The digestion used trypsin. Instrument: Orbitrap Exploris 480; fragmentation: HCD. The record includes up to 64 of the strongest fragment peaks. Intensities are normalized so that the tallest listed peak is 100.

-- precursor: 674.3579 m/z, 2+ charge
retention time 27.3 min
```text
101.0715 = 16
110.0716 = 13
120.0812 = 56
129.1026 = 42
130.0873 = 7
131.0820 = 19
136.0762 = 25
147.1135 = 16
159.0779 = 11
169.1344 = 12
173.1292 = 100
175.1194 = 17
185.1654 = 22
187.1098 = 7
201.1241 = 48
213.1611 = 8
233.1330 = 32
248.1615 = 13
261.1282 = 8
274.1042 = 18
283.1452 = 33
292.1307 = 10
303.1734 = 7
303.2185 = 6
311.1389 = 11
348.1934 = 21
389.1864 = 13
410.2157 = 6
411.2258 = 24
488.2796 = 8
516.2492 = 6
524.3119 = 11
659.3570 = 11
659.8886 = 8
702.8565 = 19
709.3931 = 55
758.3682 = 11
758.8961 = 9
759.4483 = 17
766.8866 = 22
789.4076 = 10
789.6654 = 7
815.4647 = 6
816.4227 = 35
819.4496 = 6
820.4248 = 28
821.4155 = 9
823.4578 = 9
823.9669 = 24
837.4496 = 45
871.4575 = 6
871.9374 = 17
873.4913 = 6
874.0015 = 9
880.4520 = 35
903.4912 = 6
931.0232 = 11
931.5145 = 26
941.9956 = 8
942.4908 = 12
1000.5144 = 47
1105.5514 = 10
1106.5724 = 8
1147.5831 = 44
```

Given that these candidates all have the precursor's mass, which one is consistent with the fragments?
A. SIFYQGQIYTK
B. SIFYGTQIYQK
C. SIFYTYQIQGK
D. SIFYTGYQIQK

A
Matches among the b and y ions: 10 for A, 6 for B, 6 for C and 6 for D.

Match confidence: strong
Ion assignments: [(101.0715, "immonium Q"), (120.0812, "immonium F"), (129.1026, "y1-H2O"), (130.0873, "y1-NH3"), (136.0762, "immonium Y"), (147.1135, "y1"), (173.1292, "a2"), (201.1241, "b2"), (248.1615, "y2"), (283.1452, "int(FY-CO)"), (292.1307, "int(YQ)"), (311.1389, "int(FY)"), (348.1934, "b3"), (411.2258, "y3"), (524.3119, "y4"), (709.3931, "y6"), (820.4248, "y7-NH3"), (837.4496, "y7"), (1000.5144, "y8"), (1147.5831, "y9")]